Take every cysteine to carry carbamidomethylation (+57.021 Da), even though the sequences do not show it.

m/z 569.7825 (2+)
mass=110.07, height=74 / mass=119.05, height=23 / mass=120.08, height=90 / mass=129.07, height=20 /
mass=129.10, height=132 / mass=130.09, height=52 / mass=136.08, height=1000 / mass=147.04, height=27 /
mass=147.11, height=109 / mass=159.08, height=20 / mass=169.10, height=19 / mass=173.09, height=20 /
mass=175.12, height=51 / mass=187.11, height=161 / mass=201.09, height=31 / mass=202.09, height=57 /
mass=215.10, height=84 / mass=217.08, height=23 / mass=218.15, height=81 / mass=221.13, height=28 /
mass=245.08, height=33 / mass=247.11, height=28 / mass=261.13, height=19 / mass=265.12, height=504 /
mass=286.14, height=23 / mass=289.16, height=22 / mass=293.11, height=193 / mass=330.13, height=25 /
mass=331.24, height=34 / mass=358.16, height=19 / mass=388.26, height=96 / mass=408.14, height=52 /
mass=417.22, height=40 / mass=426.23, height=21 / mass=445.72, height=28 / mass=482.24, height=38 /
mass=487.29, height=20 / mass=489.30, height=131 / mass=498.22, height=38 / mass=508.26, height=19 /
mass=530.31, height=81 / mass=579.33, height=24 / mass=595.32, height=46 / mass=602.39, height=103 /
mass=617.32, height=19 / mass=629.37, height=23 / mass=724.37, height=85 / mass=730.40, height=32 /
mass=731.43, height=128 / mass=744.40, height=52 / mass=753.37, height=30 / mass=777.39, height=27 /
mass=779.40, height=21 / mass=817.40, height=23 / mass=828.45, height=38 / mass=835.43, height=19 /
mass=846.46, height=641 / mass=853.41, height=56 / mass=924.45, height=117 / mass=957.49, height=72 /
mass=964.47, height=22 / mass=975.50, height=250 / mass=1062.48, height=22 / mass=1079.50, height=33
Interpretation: YEDELTGLAK (near certain)
Modified residues: none | Elemental formula: C50H79N11O19 | Error: -4.3 ppm | Explained intensity: 68% | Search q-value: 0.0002 | Neutral mass: 1137.550 Da
Matched peaks:
y1-H2O: 129.10
y1-NH3: 130.09
imm Y: 136.08
y1: 147.11
int TG: 159.08
int ED-CO: 217.08
y2: 218.15
int ED: 245.08
a2: 265.12
b2: 293.11
y3: 331.24
int DEL: 358.16
y4: 388.26
b3: 408.14
y5: 489.30
y6: 602.39
y7: 731.43
y8-H2O: 828.45
y8: 846.46
y9-H2O: 957.49
y9: 975.50

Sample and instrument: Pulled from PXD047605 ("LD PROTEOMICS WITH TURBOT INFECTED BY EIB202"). The sample under study is from Scophthalmus maximus. Recorded for this sample: material: liver lipid droplets; time: 48 hours post-injection; treatment: PBS injection (control). enzyme=trypsin. Instrument: Q Exactive HF, HCD.